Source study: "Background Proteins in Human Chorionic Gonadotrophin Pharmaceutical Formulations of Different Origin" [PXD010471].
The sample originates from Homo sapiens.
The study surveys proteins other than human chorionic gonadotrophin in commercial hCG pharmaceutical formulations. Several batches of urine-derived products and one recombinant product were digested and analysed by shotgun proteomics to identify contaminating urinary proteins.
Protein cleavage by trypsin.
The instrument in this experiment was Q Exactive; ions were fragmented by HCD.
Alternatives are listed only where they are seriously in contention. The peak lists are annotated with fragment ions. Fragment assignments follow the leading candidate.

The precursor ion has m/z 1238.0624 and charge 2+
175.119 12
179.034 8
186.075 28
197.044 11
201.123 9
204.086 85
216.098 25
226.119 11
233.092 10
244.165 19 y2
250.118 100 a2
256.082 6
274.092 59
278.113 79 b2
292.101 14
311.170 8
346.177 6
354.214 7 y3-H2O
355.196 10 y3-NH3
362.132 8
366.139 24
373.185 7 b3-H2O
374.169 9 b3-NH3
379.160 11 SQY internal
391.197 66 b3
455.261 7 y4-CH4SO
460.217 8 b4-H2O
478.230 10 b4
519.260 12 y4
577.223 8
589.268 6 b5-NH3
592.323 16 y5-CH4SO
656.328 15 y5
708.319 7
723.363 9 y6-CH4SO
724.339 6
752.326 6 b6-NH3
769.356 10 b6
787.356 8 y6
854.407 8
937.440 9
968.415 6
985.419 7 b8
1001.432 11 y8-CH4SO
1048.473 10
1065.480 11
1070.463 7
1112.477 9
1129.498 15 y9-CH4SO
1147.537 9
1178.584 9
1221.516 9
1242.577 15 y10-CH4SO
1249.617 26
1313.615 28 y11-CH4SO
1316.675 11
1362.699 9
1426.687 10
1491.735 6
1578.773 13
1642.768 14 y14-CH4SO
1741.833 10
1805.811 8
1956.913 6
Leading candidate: NYISQYSEIAIQM[+15.9949]MMHM[+15.9949]QPK
Probability correct: 60%
Runners-up: NYISQYSEIAIQMM[+15.9949]MHM[+15.9949]QPK (30%)
Protein: Prosaposin (PSAP, P07602)
Residues: 243-262
Species: Homo sapiens
Measured neutral mass: 2474.110 Da